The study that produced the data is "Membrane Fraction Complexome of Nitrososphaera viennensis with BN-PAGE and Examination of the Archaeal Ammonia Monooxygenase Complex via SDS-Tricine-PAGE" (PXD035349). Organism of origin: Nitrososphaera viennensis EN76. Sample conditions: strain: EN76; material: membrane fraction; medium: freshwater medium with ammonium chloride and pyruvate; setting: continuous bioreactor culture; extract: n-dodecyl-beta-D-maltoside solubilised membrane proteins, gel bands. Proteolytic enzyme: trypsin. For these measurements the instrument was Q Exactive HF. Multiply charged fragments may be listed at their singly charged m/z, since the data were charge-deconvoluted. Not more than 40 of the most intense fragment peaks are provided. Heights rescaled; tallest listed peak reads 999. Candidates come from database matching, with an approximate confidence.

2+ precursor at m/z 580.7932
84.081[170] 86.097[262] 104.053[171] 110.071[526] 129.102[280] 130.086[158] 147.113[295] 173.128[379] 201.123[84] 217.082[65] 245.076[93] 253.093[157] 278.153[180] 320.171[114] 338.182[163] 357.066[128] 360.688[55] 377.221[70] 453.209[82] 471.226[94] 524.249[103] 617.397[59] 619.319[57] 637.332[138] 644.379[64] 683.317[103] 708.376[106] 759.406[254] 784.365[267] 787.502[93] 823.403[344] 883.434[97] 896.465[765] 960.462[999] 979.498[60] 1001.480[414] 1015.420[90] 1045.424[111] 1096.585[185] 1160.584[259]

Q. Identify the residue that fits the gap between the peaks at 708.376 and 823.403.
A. gap=115.027; residue=aspartate (D); residue mass=115.027

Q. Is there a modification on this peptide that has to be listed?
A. Yes. Present: oxidation on M7.

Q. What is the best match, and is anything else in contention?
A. SLHDALM(+15.99)VMK
ID confidence: 99%

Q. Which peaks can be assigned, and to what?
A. 960.46: y8 | 896.47: y8-CH4SO | 110.07: Imm-H | 173.13: a2 | 823.40: y7 | 147.11: y1 | 129.10: y1-H2O | 784.37: b7 | 86.10: Imm-L/I | 1160.58: parent | 759.41: y7-CH4SO | 278.15: y2 | 104.05: Imm-M | 84.08: Imm-K-NH3 | 338.18: b3 | 130.09: y1-NH3 | 253.09: HD internal | 637.33: b6 | 320.17: b3-H2O | 708.38: y6 | 524.25: b5 | 883.43: b8 | 201.12: b2 | 453.21: b4 | 377.22: y3 | 644.38: y6-CH4SO | 619.32: b6-H2O

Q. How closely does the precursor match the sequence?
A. Calculated m/z: 580.7938; error: -1.0 ppm.